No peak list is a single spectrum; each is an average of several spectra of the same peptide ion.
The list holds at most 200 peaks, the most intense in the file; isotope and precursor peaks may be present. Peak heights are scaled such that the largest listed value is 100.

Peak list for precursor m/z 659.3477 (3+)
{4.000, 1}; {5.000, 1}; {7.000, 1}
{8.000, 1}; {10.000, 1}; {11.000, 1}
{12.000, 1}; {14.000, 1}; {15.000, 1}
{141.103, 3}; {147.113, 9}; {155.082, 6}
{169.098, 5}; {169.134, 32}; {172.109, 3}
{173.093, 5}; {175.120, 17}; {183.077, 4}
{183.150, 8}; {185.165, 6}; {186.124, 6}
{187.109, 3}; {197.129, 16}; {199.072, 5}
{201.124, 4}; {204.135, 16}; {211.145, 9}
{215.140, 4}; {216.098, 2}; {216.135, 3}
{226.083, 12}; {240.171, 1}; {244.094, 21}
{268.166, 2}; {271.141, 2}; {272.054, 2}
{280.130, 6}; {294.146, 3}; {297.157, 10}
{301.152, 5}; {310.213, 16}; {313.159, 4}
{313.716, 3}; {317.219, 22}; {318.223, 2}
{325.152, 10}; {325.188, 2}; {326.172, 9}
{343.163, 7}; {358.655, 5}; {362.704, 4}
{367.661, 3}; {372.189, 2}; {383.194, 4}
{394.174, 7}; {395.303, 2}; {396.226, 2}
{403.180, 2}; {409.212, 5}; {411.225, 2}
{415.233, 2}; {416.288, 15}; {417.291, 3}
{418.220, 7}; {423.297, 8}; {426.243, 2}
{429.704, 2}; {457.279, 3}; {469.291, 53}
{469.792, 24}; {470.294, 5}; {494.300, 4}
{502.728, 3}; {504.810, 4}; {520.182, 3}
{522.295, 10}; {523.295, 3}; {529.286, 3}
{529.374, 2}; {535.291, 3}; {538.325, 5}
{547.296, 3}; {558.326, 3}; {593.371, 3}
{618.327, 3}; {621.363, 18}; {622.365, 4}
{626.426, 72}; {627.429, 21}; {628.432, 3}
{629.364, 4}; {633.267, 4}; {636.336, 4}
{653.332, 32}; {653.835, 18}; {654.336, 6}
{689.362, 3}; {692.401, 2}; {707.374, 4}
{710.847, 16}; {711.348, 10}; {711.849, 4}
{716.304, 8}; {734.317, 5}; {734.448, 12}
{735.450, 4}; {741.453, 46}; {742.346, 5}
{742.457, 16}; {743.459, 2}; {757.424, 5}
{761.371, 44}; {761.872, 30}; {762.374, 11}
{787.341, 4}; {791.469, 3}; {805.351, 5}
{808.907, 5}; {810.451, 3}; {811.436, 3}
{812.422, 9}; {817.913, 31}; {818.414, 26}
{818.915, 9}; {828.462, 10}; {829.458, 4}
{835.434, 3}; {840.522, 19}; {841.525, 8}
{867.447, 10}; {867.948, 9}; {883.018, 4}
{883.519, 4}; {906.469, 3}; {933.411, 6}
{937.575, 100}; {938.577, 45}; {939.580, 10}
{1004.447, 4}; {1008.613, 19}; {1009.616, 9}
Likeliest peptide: MSKQLT(ph)AQAPVDPIVLGK - 95% or MS(ph)KQLTAQAPVDPIVLGK - 5%
Formula: C84H147N22O28PS
Theoretical neutral mass: 1975.0214 Da
Matched intensity: 55%
Ions assigned (first sequence): 937.575 y9+, 626.426 y6+, 469.291 y9++, 741.453 y7+, 938.577 y9+ iso1, 169.134 internal-PV-CO, 469.792 y9++ iso1, 317.219 y3+, 627.429 y6+ iso1, 840.522 y8+, 1008.613 y10+, 621.363 internal-PVDPIV, 204.135 y2+, 742.457 y7+ iso1, 197.129 internal-PV, 310.213 internal-PIV, 416.288 y4+, 939.580 y9+ iso2, 297.157 internal-QAP, 522.295 internal-PVDPI, 1009.616 y10+ iso1, 211.145 internal-PI, 147.113 y1+, 326.172 internal-DPI, 423.297 internal-PIVL, 183.150 internal-PI-CO, 841.525 y8+ iso1, 186.124 y2-H2O+, 169.098 internal-AP, 470.294 y9++ iso2, 409.212 internal-PVDP, 622.365 internal-PVDPIV iso1, 504.810 y10++, 383.194 internal-APVD, 141.103 internal-AP-CO, 216.135 internal-SK, 523.295 internal-PVDPI iso1, 187.109 y2-NH3+, 628.432 y6+ iso2, 417.291 y4+ iso1, 457.279 internal-SKQL, 313.716 y6++, 906.469 b17-H2O++, 271.141 internal-AQA, 318.223 y3+ iso1, 743.459 y7+ iso2, 529.374 y5+, 396.226 internal-QAPV, 268.166 internal-APV

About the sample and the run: Source organism: Escherichia coli. Fragmentation | HCD.